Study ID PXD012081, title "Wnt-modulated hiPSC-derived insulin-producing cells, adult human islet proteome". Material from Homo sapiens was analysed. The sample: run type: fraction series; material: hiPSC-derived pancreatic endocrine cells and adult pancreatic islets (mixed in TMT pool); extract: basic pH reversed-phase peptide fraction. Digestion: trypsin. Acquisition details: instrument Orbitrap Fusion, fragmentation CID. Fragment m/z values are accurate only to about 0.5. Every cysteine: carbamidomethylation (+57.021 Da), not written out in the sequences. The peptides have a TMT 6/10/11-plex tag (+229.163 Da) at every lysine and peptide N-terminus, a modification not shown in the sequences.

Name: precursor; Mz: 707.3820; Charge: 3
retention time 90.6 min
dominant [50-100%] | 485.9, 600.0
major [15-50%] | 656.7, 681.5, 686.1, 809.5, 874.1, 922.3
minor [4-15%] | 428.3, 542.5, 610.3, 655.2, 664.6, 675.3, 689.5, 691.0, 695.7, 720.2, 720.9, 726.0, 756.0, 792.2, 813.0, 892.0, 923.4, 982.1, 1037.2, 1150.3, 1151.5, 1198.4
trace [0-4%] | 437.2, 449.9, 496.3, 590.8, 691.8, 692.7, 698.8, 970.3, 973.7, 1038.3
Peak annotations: 600.0 [b9++], 485.9 [b7++], 681.5 [y6], 922.3 [y8], 656.7 [b10++], 610.3 [y5 or b4-NH3], 1150.3 [y10], 1037.2 [y9], 542.5 [b8++], 756.0 [b12++], 720.2 [b11++], 428.3 [b6++], 813.0 [b13++], 923.4 [y8 13C], 1198.4 [b9], 792.2 [y7-NH3], 892.0 [b15++], 970.3 [b7], 496.3 [y4], 1038.3 [y9 13C]
First choice: RIAGVEDIDIQANSAYR (prob. 99%)
Modified residues: only the fixed ones; Elemental formula: C88[13C]4H151N26[15N]O30; Calculated mass: 2119.1225 Da; Matched intensity: 67%; Residues the ladder does not order: R1-E6, S14-A15, Y16-R17